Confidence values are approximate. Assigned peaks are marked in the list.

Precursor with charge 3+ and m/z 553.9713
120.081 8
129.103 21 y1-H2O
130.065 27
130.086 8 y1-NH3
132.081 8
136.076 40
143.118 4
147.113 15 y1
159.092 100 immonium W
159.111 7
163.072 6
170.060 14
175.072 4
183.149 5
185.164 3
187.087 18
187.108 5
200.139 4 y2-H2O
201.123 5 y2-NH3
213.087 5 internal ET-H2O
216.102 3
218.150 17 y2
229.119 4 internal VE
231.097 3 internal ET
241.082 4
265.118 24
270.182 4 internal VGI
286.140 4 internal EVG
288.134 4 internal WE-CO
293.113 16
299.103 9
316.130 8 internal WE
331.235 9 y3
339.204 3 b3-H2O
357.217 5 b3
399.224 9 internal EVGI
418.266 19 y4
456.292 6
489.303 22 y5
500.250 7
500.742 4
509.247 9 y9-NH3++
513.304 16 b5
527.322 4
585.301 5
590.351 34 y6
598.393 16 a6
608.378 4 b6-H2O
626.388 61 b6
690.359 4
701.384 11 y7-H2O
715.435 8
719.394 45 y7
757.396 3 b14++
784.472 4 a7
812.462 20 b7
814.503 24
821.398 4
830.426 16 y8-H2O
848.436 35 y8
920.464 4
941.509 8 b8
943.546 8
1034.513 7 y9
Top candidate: KVEVGIWEETASLAK
Reliability: 99%
Other candidates: none
PTMs: none | Mass error: +2.5 ppm | Matched intensity: 66% | Taxon: Photorhabdus laumondii | Observed mass: 1658.892 Da | Stretches of unproven order: K1-E3, V4-G5

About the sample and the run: Sample organism: Photorhabdus laumondii. Enzymatic digestion was performed using trypsin. Instrument | Q Exactive.